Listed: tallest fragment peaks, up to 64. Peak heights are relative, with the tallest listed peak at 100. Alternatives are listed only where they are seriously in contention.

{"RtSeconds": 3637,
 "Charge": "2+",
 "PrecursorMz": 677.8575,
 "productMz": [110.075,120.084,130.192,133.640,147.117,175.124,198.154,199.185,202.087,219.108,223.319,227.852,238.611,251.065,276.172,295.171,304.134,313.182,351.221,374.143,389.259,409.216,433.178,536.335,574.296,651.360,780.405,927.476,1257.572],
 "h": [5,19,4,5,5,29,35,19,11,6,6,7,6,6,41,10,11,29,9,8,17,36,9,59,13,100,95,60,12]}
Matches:
1) LLSNFEDFLTR, 60%
Identified fragments:
  276.172 y2
  120.084 immonium F

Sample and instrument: In terms of species, the sample is from Homo sapiens. Fragmentation type: HCD.